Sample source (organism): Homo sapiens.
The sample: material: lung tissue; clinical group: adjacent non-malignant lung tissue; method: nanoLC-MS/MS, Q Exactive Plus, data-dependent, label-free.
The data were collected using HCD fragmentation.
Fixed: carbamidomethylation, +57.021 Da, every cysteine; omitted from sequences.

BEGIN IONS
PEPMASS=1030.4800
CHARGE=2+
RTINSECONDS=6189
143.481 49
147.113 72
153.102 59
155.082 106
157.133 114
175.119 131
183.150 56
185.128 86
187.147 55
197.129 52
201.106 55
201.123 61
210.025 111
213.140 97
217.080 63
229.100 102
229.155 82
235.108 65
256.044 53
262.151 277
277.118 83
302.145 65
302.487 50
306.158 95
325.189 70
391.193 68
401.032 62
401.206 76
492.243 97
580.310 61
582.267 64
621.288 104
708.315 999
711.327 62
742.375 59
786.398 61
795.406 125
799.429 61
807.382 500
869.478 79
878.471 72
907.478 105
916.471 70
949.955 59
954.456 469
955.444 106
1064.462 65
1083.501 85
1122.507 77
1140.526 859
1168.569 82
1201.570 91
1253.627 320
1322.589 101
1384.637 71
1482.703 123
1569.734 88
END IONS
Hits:
- [Carbamyl]-PGFFSPMLGEFVSETESR - high, 90%
Modifications: carbamylation on the N-terminus
Molecular formula: C92H134N22O30S
Monoisotopic mass: 2058.9357 Da
Precursor mass error: +4.7 ppm
Bonds covered: 11 of 17
Observed mass: 2058.945 Da
Stretches of unproven order: P1-P6, M7-L8
Labelled peaks: 708.315 (y6), 1140.526 (y10), 807.382 (y7), 954.456 (y8), 262.151 (y2), 175.119 (y1), 621.288 (y5), 229.100 (internal PM), 492.243 (y4), 1083.501 (y9), 277.118 (internal EF), 1122.507 (y10-18), 1384.637 (y12), 391.193 (y3), 235.108 (internal FS), 217.080 (internal SE), 201.106 (internal PM-28)